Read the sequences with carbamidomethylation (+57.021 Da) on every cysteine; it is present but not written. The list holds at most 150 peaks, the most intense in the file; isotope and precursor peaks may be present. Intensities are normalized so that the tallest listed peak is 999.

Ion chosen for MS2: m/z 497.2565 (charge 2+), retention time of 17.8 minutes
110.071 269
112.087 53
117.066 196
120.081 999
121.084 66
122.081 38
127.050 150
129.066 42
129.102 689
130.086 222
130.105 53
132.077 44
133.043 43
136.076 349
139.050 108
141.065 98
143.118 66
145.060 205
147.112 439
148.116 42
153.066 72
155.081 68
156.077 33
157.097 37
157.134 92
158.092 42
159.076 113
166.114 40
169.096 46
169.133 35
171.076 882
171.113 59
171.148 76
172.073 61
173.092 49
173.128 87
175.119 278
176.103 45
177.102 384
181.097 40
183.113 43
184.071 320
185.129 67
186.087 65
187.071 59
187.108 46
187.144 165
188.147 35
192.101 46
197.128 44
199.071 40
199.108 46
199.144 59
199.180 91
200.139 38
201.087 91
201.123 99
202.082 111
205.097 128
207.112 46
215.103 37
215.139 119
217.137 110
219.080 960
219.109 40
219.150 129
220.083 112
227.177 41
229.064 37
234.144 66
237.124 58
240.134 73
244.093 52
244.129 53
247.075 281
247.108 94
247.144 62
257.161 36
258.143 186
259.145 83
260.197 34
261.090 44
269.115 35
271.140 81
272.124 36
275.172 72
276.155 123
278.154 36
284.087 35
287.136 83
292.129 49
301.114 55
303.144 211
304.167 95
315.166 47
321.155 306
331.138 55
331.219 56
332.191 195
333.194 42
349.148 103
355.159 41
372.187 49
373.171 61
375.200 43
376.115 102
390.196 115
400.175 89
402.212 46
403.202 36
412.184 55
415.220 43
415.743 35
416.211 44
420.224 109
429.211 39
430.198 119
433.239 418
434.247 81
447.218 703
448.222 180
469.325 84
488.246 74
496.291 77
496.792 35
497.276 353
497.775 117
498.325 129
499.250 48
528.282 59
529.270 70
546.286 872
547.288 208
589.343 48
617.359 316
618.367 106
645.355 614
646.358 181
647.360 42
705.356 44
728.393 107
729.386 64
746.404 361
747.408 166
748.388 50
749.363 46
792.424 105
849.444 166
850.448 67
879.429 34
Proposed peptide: GSGFVVGNEK, 0.99
Elemental formula: C43H68N12O15
Calculated mass: 992.4927 Da
Cleavages seen: 8 of 9
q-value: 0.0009
Order taken from the database: G1-S2
Fragment matches: 117.066 a2+, 120.081 immonium F, 121.084 immonium F 13C, 127.050 b2-H2O+, 129.102 y1-H2O+, 130.086 y1-NH3+, 130.105 y1-H2O+ 13C, 145.060 b2+, 147.112 y1+, 148.116 y1+ 13C, 184.071 b3-H2O+, 202.082 b3+, 258.143 y2-H2O+, 271.140 internal VGN, 276.155 y2+, 292.129 internal SGF, 301.114 internal GNE, 304.167 internal GFV, 321.155 a4+, 331.138 b4-H2O+, 349.148 b4+, 372.187 y3-H2O+, 373.171 y3-NH3+, 390.196 y3+, 429.211 y4-H2O+, 447.218 y4+, 448.222 y4+ 13C, 488.246 precursor-H2O++, 529.270 b6-H2O+, 546.286 y5+, 547.288 y5+ 13C, 645.355 y6+, 646.358 y6+ 13C, 647.360 y6+ 13C2, 792.424 y7+, 849.444 y8+, 850.448 y8+ 13C

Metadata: Experimental condition: organism: human gut metagenome; material: feces (ex vivo cultured gut microbiota). The proteins underwent trypsin digestion. Peptides were fragmented with HCD and the spectra were recorded on Orbitrap Exploris 480.